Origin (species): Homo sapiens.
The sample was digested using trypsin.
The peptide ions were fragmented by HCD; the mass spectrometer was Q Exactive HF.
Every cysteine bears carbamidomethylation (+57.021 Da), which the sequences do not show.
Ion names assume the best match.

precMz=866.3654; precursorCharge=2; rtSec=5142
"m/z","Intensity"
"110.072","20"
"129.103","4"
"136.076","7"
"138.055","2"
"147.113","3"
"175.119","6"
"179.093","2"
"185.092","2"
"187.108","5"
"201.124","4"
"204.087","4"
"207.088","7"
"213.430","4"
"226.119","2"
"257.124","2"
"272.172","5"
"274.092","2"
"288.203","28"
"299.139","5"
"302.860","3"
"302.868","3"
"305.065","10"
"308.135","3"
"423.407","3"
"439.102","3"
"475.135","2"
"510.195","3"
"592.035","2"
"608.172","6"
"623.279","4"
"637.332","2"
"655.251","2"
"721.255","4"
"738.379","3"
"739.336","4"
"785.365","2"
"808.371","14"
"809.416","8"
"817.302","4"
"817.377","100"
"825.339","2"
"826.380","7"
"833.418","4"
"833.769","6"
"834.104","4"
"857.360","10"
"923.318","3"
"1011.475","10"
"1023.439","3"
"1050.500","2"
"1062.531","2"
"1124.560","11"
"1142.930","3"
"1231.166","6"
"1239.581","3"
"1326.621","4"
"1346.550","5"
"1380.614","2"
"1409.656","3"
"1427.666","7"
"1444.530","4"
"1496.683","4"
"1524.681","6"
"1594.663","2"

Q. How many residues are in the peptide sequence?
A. The peptide has 15 residues.

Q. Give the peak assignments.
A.
817.38 → parent-H3PO4(2+)
288.20 → y2
110.07 → immonium H
1124.56 → y10
1011.48 → y9
857.36 → parent-H2O(2+)
305.07 → b2
809.42 → y7
1427.67 → y13
207.09 → b2-H3PO4
175.12 → y1
608.17 → b5
1346.55 → b13-H3PO4
1496.68 → y14-H3PO4
1326.62 → y12
623.28 → b6-H3PO4
201.12 → int(LS)
1444.53 → b13
721.26 → b6
308.14 → b3-H3PO4
923.32 → b8
1239.58 → y11
1409.66 → y13-H2O
510.20 → b5-H3PO4
738.38 → y6
475.14 → b4-H2O
1594.66 → y14
637.33 → y5
825.34 → b8-H3PO4

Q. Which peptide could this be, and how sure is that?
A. HS(+79.97)TSDLSDATFSDIR
ID confidence: confident

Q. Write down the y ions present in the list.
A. y1, y2, y5, y6, y7, y9, y10, y11, y12, y13 and y14.

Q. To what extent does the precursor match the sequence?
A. The error is +0.8 ppm relative to the theoretical m/z of 866.3647.

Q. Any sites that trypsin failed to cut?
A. Zero missed sites.

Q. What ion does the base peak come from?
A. m/z 817.377, ion parent-H3PO4(2+), the whole peptide after loss of phosphoric acid.